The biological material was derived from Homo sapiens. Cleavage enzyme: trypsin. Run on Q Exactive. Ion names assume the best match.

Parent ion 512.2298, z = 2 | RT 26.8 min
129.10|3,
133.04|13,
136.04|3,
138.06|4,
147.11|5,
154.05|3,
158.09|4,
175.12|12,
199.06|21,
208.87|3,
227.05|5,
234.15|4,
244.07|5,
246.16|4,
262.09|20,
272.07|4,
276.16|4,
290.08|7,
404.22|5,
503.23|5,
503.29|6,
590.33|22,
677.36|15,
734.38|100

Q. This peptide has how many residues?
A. It contains 9 residues.

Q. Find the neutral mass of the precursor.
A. It comes to 1022.445 Da, via (m/z − 1.00728) × 2.

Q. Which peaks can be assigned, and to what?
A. y1 +R at 175.12, y2 +T at 276.16, y3 +Q at 404.22, y4 +V at 503.29, y5 +S at 590.33, y6 +S at 677.36, y7 +G at 734.38, b2 +C[Carbamidomethyl]E at 290.08, y1-NH3 at 158.09, b2-H2O at 272.07, a1 at 133.04, a2 at 262.09, prec-H2O^2 at 503.23

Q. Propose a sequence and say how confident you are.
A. C[Carbamidomethyl]EGSSVQTR
Match confidence: 0.99
Alternative assignments: none close